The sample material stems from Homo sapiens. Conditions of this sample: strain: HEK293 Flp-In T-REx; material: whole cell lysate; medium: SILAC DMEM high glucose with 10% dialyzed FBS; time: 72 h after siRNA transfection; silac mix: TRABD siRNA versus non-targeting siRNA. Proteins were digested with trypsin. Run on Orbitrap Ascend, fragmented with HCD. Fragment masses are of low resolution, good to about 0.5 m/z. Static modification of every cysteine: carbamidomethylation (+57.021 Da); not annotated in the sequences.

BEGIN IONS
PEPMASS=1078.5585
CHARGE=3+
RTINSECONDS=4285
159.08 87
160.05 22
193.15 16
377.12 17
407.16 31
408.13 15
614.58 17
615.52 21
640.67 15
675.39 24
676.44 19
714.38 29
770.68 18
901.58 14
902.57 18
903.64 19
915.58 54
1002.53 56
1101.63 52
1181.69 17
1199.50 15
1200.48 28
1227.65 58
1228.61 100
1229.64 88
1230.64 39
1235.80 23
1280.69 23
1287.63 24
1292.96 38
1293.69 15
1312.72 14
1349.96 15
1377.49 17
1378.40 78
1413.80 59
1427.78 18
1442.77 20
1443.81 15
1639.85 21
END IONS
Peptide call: LR[Label:13C(6)15N(4)]PLSYPQTDVFLVCFSVVSPSSFENVK[Label:13C(6)15N(2)] - 90%
Modified residues: a heavy SILAC label on R2 and a heavy SILAC label on K28
Elemental formula: C136[13C]12H227N29[15N]6O43S
Monoisotopic mass: 3232.6597 Da
Mass error: -1.9 ppm
Explained intensity: 29%
Bonds covered: 10 of 27
Order not shown by the fragments: L1-P3, L4-D10, L13-V14, C15-F16, P21-K28
Ions assigned: 1002.53 y9, 915.58 y8, 1101.63 y10, 714.38 b12++ or y6-NH3, 1200.48 y11, 1287.63 y12, 1280.69 b11, 1639.85 b14, 1427.78 b12, 1181.69 b10, 377.12 b3, 1199.50 y21++ or b21-H2O++, 640.67 b11++